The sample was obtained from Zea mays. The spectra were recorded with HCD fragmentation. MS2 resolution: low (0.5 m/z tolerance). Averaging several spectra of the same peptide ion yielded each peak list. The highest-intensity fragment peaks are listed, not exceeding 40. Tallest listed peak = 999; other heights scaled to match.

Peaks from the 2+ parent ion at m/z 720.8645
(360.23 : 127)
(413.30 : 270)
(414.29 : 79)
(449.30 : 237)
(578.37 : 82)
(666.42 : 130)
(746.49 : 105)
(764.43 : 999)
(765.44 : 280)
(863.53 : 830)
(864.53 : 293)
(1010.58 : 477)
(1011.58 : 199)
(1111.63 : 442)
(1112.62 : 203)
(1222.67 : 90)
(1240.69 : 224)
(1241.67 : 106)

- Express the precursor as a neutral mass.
  1439.714 Da, obtained as 2 × (m/z − 1.00728).

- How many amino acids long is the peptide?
  Its length is 13 residues.

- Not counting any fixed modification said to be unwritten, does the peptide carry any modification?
  No, none to report.

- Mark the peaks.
  449.30 [y4]; 764.43 [y7 +VDT]; 863.53 [y8 +V]; 1010.58 [y9 +F]; 1111.63 [y10 +T]; 1240.69 [y11 +E]; 578.37 [b5]; 746.49 [y7-H2O]; 1222.67 [y11-H2O]; 413.30 [b4-H2O]; 765.44 [y7 13C]; 864.53 [y8 13C]; 1011.58 [y9 13C]; 1112.62 [y10 13C]; 1241.67 [y11 13C]

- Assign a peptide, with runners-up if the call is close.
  {"SLETFVVDTSNTK": "firm"}

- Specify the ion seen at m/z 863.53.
  The peak at m/z 863.53 is the ion y8, which here means the last 8 residues (VVDTSNTK), charge 1+.

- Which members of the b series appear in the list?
  b5.